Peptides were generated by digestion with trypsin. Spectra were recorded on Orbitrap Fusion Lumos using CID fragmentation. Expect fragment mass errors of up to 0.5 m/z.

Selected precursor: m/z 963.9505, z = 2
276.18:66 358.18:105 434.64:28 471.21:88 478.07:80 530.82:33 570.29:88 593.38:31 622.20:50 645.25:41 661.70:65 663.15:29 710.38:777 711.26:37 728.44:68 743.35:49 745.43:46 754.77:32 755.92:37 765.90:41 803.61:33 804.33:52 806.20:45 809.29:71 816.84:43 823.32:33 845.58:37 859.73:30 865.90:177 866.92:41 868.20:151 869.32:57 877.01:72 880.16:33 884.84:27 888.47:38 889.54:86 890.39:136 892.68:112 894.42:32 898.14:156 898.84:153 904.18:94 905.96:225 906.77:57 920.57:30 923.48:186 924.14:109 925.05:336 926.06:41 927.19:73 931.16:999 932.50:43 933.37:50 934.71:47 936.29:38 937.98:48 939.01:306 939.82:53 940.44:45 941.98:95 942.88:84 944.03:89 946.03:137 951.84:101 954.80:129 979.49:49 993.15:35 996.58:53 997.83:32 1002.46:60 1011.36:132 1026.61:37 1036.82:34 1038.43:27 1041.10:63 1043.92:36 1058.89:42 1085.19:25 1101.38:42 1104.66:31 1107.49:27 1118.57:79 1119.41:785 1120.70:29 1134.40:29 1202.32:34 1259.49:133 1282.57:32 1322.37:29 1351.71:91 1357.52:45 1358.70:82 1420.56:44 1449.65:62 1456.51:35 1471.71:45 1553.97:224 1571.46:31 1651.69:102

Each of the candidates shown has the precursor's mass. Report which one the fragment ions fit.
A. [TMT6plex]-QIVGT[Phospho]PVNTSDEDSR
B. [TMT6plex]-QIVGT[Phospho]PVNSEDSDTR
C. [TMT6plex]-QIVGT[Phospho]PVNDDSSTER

[TMT6plex]-QIVGT[Phospho]PVNSEDSDTR, listed as B.

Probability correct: 98%
Peak identities: 276.18 y2, 358.18 b1, 471.21 b2, 478.07 y4, 570.29 b3, 710.38 b5-H3PO4, 711.26 b5-H3PO4 13C, 809.29 y7, 888.47 b6-NH3, 923.48 y8, 954.80 precursor-H2O 2+, 1107.49 b9-H3PO4, 1118.57 b8, 1119.41 y10, 1259.49 y12-H3PO4, 1351.71 b11-H3PO4, 1357.52 y12, 1358.70 y13-H3PO4, 1449.65 b11, 1456.51 y13, 1471.71 y14-H3PO4, 1651.69 b13